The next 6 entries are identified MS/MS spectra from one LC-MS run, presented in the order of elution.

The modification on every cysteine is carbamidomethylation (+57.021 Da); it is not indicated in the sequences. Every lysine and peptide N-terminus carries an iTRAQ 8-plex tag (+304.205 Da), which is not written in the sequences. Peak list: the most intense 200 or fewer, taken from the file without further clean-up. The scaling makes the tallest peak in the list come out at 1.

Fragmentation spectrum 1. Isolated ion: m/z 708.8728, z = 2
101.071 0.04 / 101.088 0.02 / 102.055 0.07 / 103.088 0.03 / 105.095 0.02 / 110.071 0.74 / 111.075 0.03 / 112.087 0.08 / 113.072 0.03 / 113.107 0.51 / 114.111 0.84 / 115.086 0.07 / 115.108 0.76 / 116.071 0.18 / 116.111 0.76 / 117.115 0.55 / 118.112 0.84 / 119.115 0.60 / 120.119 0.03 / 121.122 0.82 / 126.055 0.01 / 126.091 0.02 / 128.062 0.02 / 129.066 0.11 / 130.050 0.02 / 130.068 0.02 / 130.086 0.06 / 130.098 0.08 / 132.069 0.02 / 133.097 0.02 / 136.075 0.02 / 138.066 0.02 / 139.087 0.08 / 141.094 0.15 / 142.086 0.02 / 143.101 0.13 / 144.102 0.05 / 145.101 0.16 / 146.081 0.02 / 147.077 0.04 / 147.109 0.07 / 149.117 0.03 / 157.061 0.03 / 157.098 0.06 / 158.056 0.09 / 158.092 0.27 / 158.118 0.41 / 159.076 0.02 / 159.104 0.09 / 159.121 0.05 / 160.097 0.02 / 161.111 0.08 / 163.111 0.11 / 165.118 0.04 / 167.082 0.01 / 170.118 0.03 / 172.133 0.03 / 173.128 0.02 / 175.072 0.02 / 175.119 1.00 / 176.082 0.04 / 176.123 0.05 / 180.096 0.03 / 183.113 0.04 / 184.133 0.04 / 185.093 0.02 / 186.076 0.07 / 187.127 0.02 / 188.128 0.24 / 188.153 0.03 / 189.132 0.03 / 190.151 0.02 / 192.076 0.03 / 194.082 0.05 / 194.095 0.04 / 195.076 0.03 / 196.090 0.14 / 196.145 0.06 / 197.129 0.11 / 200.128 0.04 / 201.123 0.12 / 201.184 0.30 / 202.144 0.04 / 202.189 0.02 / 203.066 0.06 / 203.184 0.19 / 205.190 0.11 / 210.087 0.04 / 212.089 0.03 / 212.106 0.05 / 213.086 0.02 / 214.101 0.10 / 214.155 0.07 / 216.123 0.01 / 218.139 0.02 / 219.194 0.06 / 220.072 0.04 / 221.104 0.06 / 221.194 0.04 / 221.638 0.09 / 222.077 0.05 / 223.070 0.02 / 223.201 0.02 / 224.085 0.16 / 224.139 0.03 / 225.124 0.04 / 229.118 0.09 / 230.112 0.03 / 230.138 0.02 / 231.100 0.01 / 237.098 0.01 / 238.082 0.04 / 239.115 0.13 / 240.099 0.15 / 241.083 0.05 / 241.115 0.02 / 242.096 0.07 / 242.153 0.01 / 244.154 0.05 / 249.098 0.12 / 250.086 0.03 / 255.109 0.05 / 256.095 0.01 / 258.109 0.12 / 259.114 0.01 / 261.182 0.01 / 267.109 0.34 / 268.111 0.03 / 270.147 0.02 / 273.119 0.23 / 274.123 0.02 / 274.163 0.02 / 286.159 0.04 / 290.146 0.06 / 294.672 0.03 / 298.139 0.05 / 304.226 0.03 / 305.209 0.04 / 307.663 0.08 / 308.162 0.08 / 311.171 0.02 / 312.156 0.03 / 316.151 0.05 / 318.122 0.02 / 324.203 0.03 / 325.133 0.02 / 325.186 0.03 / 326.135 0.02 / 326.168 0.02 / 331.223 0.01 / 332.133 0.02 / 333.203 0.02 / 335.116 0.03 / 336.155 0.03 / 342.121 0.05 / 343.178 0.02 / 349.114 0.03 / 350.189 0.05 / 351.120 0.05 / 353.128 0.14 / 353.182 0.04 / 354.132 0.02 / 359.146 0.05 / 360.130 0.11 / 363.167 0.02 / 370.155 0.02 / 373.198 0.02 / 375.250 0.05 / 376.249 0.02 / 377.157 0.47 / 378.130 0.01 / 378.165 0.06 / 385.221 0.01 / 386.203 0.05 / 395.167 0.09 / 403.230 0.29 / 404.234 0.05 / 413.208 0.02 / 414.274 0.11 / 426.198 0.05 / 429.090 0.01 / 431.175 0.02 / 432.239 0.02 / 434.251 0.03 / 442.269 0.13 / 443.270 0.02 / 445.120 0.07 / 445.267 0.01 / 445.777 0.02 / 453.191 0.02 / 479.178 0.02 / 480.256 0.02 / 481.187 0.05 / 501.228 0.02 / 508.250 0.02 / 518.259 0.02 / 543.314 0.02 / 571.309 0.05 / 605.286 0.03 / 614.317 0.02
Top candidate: HEQISDLDR (very high)
Peaks accounted for:
y1 +R	175.119
y2 +D	290.146
y3 +L	403.230
y4 +D	518.259
y5 +S	605.286
b1 +H	442.269
b2 +E	571.309
y1-17	158.092
y2-17	273.119
y3-18	385.221
y3-17	386.203
y4-17	501.228
a1	414.274
a2	543.314
internal-ISD-18	298.139
internal-ISD	316.151
internal-SDLD	431.175
immonium Q	101.071
immonium E	102.055
immonium H	110.071
immonium R-17	112.087
intact tag	305.209
reporter ion	113.107
reporter ion	114.111
reporter ion	115.108
reporter ion	116.111
reporter ion	117.115
reporter ion	118.112
reporter ion	119.115
reporter ion	120.119
reporter ion	121.122
immonium H isotope	111.075
y1 isotope	176.123
y2-17 isotope	274.123
y3 isotope	404.234
b1 isotope	443.270

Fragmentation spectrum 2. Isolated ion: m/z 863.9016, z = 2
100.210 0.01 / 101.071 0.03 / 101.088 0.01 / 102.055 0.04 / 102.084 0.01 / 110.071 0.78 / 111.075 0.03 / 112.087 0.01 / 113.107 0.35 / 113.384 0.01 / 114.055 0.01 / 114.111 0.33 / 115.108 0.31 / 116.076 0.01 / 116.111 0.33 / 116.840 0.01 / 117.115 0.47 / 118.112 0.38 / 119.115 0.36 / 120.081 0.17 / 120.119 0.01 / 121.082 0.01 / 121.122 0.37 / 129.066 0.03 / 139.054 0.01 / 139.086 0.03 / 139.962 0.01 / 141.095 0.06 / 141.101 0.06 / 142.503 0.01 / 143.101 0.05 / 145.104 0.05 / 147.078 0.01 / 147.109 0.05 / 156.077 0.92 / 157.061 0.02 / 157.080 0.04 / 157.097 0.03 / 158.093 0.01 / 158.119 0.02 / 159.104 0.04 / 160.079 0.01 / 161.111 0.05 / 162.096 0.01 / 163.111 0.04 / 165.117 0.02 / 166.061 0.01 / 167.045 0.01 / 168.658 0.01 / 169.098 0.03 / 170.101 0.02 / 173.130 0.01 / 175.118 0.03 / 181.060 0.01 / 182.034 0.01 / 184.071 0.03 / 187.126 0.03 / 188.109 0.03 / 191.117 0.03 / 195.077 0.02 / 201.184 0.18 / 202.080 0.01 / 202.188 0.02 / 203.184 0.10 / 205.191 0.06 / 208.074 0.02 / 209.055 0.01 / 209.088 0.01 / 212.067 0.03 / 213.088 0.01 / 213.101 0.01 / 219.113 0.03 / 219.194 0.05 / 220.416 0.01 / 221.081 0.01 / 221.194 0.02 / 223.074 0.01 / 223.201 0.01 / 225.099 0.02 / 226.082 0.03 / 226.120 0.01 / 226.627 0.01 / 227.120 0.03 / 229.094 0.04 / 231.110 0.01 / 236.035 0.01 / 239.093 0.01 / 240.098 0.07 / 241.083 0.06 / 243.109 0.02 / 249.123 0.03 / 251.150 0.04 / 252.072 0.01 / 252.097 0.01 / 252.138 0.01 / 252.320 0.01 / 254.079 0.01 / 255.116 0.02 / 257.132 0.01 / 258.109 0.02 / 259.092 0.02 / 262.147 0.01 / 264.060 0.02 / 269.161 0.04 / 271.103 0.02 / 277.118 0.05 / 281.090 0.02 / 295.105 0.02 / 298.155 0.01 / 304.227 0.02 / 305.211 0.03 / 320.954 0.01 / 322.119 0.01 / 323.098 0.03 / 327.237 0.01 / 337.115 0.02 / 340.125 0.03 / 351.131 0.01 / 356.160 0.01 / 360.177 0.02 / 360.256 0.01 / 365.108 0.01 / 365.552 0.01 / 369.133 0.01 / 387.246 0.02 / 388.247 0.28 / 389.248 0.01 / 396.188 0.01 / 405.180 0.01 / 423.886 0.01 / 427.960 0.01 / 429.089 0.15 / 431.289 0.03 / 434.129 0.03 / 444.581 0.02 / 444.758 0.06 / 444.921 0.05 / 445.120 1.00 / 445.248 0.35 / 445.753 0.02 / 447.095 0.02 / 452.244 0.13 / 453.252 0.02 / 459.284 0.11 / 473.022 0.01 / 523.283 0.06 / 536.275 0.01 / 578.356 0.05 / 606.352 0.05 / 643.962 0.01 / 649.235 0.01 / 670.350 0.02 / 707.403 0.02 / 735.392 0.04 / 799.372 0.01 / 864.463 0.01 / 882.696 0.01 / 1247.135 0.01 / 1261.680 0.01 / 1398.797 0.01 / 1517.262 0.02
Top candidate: M(ox)AFEEQNNSSLH (very high)
Peaks accounted for:
y1 +H	156.077
y2 +L	269.161
b1 +M(ox)	452.244
b2 +A	523.283
b3 +F	670.350
y2-18	251.150
b2-64	459.284
b3-64	606.352
b4-64	735.392
immonium Q	101.071
immonium E	102.055
immonium H	110.071
intact tag	305.211
reporter ion	113.107
reporter ion	114.111
reporter ion	115.108
reporter ion	116.111
reporter ion	117.115
reporter ion	118.112
reporter ion	119.115
reporter ion	120.119
reporter ion	121.122
immonium H isotope	111.075
y1 isotope	157.080
b1 isotope	453.252

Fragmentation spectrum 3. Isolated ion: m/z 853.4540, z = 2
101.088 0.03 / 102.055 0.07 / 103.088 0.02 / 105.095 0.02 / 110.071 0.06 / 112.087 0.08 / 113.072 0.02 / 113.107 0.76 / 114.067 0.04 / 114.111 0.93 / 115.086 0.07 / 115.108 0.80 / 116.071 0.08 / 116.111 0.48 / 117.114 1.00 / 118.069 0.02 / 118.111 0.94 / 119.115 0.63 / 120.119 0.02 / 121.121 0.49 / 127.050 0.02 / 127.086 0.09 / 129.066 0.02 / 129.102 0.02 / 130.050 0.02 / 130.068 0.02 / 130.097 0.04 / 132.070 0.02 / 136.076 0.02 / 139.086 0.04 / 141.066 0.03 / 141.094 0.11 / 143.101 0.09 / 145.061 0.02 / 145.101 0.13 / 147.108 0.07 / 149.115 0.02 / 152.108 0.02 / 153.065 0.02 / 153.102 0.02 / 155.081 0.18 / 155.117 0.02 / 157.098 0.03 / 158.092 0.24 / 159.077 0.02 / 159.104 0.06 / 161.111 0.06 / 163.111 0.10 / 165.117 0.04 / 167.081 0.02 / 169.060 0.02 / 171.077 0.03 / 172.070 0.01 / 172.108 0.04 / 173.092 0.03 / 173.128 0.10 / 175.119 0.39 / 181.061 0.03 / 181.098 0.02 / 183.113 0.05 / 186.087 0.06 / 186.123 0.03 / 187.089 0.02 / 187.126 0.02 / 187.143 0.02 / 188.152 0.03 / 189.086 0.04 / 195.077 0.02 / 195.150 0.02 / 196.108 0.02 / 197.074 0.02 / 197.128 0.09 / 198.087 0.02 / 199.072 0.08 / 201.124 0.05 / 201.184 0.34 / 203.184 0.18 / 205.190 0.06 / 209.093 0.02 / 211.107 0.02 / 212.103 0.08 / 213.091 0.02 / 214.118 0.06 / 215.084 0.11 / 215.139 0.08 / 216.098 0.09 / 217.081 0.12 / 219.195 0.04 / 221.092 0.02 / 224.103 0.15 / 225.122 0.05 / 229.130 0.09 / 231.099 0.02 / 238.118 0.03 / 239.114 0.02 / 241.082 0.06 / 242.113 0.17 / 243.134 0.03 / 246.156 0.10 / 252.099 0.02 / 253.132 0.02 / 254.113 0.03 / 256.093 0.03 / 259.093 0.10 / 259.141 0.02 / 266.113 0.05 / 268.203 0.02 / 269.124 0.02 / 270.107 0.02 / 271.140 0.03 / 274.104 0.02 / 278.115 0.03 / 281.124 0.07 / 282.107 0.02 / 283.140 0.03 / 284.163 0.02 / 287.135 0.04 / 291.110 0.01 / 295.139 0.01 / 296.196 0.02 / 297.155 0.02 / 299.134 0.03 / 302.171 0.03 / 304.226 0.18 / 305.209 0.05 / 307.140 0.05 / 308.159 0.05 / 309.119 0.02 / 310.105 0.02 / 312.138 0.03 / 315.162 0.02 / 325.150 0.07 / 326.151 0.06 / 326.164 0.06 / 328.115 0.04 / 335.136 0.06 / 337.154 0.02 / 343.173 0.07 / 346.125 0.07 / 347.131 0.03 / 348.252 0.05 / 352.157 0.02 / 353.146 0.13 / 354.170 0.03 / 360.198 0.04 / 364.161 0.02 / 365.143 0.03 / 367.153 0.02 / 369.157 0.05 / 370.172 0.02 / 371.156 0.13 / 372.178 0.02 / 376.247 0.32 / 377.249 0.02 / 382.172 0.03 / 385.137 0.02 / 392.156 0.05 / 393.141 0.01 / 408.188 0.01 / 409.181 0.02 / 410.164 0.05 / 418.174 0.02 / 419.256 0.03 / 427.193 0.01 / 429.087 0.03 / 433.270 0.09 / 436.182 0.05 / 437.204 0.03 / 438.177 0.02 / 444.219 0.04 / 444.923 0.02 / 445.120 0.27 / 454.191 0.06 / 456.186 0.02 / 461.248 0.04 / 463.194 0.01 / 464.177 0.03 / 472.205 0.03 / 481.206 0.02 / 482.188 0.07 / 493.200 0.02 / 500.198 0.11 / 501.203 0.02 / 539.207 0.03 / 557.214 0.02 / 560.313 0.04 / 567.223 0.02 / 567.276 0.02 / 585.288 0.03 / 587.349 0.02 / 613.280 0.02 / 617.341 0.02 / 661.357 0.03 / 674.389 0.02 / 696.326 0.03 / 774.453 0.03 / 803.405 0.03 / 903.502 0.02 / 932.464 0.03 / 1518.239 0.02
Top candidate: AGPGSEELTVTNAR (very high)
Peaks accounted for:
y1 +R	175.119
y2 +A	246.156
y3 +N	360.198
y4 +T	461.248
y5 +V	560.313
y6 +T	661.357
y7 +L	774.453
y8 +E	903.502
b1 +A	376.247
b2 +G	433.270
b4 +PG	587.349
b5 +S	674.389
b6 +E	803.405
b7 +E	932.464
y1-17	158.092
y2-17	229.130
y3-17	343.173
y4-17	444.219
a1	348.252
internal-GPG	212.103
internal-PGS-18	224.103
internal-PGS	242.113
internal-GSE-18	256.093
internal-TNA-18	269.124
internal-GSE	274.104
internal-TVT-18	284.163
internal-TNA	287.135
internal-VTN-18	297.155
internal-GPGS	299.134
internal-TVT	302.171
internal-VTN	315.162
internal-SEE-18	328.115
internal-SEE	346.125
internal-EEL-18	354.170
internal-PGSE	371.156
internal-EEL	372.178
internal-PGSEE	500.198
internal-PGSEEL	613.280
immonium E	102.055
immonium R-17	112.087
intact tag	305.209
reporter ion	113.107
reporter ion	114.111
reporter ion	115.108
reporter ion	116.111
reporter ion	117.114
reporter ion	118.111
reporter ion	119.115
reporter ion	120.119
reporter ion	121.121
internal-SEE isotope	347.131
b1 isotope	377.249
internal-PGSEE isotope	501.203

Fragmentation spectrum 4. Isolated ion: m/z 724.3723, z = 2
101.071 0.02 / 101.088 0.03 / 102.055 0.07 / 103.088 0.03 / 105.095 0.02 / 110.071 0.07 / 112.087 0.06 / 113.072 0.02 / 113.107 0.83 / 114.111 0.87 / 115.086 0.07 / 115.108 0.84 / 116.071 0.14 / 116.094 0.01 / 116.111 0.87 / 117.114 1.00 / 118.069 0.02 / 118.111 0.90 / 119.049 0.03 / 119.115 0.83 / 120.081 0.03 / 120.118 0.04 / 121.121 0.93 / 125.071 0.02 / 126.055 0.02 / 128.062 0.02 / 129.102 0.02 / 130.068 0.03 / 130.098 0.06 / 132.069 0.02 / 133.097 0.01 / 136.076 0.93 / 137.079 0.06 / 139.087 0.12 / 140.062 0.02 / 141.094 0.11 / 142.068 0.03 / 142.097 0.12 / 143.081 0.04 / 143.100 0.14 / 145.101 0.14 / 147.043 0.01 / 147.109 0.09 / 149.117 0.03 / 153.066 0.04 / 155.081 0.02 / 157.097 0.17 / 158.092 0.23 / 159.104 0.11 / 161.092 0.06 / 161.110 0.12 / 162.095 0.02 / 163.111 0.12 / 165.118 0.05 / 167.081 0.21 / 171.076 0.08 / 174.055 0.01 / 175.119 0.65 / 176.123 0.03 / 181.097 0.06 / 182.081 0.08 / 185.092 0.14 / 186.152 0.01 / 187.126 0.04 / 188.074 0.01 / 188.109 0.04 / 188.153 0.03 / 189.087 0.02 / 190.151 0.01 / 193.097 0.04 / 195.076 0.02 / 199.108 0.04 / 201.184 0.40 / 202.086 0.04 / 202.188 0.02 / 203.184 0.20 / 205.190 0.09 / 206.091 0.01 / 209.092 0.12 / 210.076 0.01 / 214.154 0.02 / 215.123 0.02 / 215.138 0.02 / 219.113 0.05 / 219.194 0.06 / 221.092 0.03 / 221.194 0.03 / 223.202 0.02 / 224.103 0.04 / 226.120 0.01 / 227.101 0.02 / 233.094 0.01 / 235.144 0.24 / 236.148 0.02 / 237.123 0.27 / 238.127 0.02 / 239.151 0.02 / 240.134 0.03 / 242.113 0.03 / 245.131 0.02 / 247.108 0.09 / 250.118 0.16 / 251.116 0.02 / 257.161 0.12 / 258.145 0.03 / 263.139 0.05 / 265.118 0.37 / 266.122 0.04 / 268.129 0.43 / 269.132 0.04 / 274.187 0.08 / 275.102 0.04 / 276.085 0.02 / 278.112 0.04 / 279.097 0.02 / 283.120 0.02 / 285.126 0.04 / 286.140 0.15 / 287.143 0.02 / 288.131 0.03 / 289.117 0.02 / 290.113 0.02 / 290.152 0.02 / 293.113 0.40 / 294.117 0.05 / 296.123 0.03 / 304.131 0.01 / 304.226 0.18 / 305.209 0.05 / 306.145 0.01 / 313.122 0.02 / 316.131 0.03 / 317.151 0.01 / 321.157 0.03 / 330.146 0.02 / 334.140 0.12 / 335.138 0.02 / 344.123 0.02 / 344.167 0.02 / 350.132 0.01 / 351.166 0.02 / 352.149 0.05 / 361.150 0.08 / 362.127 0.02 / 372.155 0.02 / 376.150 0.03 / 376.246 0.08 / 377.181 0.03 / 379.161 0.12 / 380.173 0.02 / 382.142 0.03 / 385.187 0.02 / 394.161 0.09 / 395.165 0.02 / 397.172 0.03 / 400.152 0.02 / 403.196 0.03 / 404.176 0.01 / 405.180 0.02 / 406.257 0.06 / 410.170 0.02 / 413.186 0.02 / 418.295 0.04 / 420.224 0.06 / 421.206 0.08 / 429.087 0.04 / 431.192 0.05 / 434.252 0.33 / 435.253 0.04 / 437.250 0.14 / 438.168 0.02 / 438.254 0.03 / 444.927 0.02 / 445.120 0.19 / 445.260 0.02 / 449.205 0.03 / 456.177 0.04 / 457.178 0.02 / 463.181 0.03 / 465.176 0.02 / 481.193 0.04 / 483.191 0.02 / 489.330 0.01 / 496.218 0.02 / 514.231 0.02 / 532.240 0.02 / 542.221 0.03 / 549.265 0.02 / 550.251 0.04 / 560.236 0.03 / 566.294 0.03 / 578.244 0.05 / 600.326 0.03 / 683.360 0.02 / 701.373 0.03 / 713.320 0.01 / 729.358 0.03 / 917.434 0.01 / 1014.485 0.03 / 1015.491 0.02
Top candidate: EPSTYEYVR (very high)
Peaks accounted for:
y1 +R	175.119
y2 +V	274.187
y3 +Y	437.250
y4 +E	566.294
y5 +Y	729.358
y7 +ST	917.434
y8 +P	1014.485
b1 +E	434.252
y1-17	158.092
y2-17	257.161
y3-17	420.224
y4-17	549.265
b3-18	600.326
b4-18	701.373
a1	406.257
internal-PST-18	268.129
internal-PST	286.140
internal-STY-18	334.140
internal-STY	352.149
internal-TYE-18	376.150
internal-TYE	394.161
internal-YEY-18	438.168
internal-PSTY	449.205
internal-YEY	456.177
internal-STYE	481.193
internal-PSTYE	578.244
immonium E	102.055
immonium R-17	112.087
immonium Y	136.076
intact tag	305.209
reporter ion	113.107
reporter ion	114.111
reporter ion	115.108
reporter ion	116.111
reporter ion	117.114
reporter ion	118.111
reporter ion	119.115
reporter ion	120.118
reporter ion	121.121
immonium Y isotope	137.079
y1 isotope	176.123
internal-PST-18 isotope	269.132
internal-PST isotope	287.143
internal-STY-18 isotope	335.138
internal-TYE isotope	395.165
b1 isotope	435.253
y3 isotope	438.254
internal-YEY isotope	457.178
y8 isotope	1015.491

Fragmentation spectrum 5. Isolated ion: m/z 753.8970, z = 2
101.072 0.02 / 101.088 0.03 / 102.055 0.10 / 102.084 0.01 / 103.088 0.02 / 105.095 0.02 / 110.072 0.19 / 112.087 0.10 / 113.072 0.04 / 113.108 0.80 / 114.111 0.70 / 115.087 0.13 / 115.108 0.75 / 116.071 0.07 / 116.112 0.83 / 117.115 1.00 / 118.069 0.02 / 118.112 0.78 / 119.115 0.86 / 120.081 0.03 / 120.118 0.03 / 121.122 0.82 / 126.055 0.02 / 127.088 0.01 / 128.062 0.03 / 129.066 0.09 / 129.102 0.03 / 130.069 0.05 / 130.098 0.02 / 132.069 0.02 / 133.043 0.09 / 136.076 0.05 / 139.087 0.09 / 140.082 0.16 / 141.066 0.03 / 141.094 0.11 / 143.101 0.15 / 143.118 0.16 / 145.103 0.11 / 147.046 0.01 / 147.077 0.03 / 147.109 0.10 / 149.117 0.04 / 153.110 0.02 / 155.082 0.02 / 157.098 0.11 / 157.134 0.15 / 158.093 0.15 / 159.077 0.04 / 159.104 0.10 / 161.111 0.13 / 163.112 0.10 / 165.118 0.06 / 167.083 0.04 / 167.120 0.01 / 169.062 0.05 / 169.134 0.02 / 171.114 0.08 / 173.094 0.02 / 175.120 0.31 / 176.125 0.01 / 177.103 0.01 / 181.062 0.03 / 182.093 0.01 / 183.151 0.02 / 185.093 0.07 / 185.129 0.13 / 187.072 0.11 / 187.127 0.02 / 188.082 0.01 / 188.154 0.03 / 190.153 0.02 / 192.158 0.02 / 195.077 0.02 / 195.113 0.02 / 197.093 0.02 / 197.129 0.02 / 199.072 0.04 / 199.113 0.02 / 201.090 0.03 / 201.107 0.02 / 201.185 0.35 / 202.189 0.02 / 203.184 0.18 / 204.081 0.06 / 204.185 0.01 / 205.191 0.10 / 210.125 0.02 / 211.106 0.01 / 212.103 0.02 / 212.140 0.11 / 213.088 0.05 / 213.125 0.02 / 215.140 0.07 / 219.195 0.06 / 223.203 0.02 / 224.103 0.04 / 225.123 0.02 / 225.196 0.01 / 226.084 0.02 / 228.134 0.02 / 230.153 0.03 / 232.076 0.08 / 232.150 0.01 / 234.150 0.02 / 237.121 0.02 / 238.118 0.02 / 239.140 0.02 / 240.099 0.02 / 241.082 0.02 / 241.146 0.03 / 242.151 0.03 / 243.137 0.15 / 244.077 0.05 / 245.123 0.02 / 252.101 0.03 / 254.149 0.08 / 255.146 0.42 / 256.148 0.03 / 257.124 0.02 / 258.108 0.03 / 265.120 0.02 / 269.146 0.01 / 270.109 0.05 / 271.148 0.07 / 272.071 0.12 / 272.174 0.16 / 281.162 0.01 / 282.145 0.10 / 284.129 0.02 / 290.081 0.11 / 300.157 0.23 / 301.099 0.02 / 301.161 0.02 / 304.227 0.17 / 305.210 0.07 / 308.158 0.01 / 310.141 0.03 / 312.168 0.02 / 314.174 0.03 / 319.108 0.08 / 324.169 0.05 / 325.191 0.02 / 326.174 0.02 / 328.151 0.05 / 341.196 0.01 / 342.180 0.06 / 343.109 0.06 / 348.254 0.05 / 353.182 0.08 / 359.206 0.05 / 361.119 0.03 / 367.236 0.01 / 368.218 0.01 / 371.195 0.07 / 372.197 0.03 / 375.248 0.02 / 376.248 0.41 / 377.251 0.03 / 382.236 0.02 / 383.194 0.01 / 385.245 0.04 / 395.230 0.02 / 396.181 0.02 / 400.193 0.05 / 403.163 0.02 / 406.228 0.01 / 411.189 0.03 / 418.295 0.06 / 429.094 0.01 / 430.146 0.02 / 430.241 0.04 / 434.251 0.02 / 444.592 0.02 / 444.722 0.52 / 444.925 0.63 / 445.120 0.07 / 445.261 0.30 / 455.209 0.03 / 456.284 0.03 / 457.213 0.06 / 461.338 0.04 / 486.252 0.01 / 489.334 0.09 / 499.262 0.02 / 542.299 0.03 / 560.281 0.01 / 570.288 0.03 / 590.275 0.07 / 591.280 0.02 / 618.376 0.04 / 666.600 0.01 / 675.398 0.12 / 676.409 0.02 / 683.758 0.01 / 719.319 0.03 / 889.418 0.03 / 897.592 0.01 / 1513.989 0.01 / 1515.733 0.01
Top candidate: ALEGIECASPR (very high)
Peaks accounted for:
y1 +R	175.120
y2 +P	272.174
y3 +S	359.206
y4 +A	430.241
y5 +C	590.275
y6 +E	719.319
y8 +GI	889.418
b1 +A	376.248
b2 +L	489.334
b3 +E	618.376
b4 +G	675.398
y1-17	158.093
y2-17	255.146
y3-18	341.196
y3-17	342.180
a1	348.254
a2	461.338
internal-LEG-18	282.145
internal-LEG	300.157
internal-CAS-18	301.099
internal-CAS	319.108
internal-ECA-18	343.109
internal-ECA	361.119
internal-IEC	403.163
immonium E	102.055
immonium R-17	112.087
immonium C(cam)	133.043
intact tag	305.210
reporter ion	113.108
reporter ion	114.111
reporter ion	115.108
reporter ion	116.112
reporter ion	117.115
reporter ion	118.112
reporter ion	119.115
reporter ion	120.118
reporter ion	121.122
y1 isotope	176.125
y2-17 isotope	256.148
internal-LEG isotope	301.161
b1 isotope	377.251
y5 isotope	591.280
b4 isotope	676.409

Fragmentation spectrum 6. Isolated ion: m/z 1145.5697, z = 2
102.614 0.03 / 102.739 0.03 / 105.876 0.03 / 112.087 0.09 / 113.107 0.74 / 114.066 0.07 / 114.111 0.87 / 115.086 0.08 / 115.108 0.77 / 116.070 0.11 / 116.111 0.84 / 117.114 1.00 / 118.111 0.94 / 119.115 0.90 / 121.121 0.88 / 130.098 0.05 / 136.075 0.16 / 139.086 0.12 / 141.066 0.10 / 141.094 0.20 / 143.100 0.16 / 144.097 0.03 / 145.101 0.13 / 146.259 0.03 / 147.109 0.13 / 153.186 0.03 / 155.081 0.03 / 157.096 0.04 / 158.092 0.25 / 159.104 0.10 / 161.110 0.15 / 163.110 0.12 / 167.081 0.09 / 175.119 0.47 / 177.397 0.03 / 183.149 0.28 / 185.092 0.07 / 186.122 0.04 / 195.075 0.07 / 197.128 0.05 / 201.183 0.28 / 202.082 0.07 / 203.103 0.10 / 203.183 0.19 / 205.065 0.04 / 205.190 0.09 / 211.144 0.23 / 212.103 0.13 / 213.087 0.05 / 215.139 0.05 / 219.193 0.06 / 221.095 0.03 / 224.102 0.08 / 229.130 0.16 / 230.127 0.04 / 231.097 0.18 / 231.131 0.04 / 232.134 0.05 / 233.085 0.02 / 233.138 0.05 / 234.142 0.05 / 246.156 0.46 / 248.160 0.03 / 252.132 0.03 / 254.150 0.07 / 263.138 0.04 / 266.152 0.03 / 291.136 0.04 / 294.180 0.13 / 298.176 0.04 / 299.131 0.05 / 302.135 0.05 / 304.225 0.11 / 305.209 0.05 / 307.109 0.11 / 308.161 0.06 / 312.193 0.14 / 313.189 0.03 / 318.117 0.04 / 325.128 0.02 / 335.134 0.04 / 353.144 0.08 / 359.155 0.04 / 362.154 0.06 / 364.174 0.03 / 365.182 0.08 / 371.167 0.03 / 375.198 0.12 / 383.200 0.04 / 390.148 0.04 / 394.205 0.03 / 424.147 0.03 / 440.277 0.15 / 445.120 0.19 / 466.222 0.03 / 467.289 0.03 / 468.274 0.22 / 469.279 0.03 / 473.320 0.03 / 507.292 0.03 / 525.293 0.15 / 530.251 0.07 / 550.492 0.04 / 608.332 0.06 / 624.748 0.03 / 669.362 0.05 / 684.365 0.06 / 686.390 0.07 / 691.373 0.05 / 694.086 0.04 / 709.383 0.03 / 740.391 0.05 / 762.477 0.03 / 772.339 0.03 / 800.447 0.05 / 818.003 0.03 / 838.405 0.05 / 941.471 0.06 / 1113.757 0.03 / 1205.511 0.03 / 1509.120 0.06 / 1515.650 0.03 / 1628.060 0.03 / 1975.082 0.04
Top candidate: YGM(ox)TEIGM(ox)ALSNPLTEAR (high)
Peaks accounted for:
y1 +R	175.119
y2 +A	246.156
y3 +E	375.198
y6 +PLT	686.390
b1 +Y	468.274
b2 +G	525.293
y1-17	158.092
y2-17	229.130
y6-17	669.362
b2-18	507.292
b3-64	608.332
b4-64	709.383
a1	440.277
internal-PLT-18	294.180
internal-SNP	299.131
internal-TEA	302.135
internal-PLT	312.193
immonium R-17	112.087
immonium Y	136.075
intact tag	305.209
reporter ion	113.107
reporter ion	114.111
reporter ion	115.108
reporter ion	116.111
reporter ion	117.114
reporter ion	118.111
reporter ion	119.115
reporter ion	121.121
b1 isotope	469.279

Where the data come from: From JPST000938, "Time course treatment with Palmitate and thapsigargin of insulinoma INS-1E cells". The sample is from Rattus rattus. Conditions of this sample: material: INS-1E insulinoma cells; strain: INS-1E. Protein cleavage by trypsin. Data were collected with HCD fragmentation on LTQ Orbitrap Velos.